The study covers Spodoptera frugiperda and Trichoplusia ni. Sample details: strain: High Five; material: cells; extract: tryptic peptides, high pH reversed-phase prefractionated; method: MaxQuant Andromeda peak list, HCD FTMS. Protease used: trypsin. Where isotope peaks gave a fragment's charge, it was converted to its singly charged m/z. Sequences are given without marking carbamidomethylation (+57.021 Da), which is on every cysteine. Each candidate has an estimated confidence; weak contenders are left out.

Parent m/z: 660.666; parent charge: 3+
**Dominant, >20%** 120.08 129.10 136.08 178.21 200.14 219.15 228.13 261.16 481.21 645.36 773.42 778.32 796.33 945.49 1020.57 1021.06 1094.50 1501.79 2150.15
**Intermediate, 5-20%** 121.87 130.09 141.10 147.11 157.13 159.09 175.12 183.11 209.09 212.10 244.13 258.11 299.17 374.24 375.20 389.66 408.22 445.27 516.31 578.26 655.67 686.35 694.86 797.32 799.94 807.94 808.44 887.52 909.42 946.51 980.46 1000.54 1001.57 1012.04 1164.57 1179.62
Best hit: HIN(+0.98)DPMSIANLQEAALNK [very likely, 95%]
Mods: deamidation on N3
Intensity explained: 40%
Backbone bonds with an ion: 13 of 17
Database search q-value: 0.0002
Observed mass: 1978.976 Da
Order not shown by the fragments: H1-D4, M6-S7
Peak identities: 778.32 b7-H2O, 796.33 b7, 773.42 y7, 481.21 b4, 261.16 y2, 129.10 y1-H2O, 1094.50 b10, 645.36 y6, 909.42 b8, 389.66 b7-H2O(2+), 1000.54 y9, 980.46 b9, 516.31 y5, 299.17 internal IAN, 578.26 b5, 147.11 y1, 445.27 y4, 374.24 y3, 130.09 y1-NH3, 244.13 y2-NH3